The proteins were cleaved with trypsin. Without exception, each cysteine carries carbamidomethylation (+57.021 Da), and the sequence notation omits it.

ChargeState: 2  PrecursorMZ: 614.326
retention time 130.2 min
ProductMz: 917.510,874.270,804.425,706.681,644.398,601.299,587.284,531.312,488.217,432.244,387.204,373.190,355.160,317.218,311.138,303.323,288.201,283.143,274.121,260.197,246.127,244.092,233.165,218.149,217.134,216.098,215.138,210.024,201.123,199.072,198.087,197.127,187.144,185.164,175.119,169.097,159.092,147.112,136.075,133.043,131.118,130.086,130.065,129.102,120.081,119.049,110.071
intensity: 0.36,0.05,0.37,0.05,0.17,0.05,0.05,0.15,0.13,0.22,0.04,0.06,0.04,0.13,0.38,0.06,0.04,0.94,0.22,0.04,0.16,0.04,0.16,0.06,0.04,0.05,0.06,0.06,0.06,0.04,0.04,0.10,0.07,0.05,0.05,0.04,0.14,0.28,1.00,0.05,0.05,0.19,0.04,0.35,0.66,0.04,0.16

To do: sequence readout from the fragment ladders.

Taking the precursor at m/z 614.326 with its charge of 2+, we get a neutral mass of 1226.637 Da.

Reading from the C-terminal end, the y series starts at water plus a proton (19.018):
y1 147.112: +128.094 = K
y2 218.149: +71.037 = A
y3 317.218: +99.069 = V
y4 432.244: +115.026 = D
y5 531.312: +99.068 = V
y6 644.398: +113.086 = L/I
y7 804.425: +160.027 = C(+57.02)
y8 917.510: +113.085 = L/I
From: last y ion; to: whole peptide (MH+); difference: 310.13 = perhaps F + Y (order unknown)

These steps get as far as {310.13}LCLVDVAK, leaving the gaps open. L stands for leucine or isoleucine, which have the same mass.

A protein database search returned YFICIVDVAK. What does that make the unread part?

YF accounts for the 310.13 gap (calc. 310.132).
Its calculated mass is 1226.637 Da, and the precursor gives 1226.637.

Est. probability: 99%
Fragment annotation: imm. F (120.081); y1-H2O (129.102); y1-NH3 (130.086); imm. C(cam) (133.043); imm. Y (136.075); y1 (147.112); y2-NH3 (201.123); y2 (218.149); internal-IC-CO (246.127); internal-IC (274.121); a2 (283.143); b2 (311.138); y3 (317.218); internal-CIV (373.190); internal-ICI (387.204); y4 (432.244); internal-CIVD (488.217); y5 (531.312); y6 (644.398); y7 (804.425); y8 (917.510)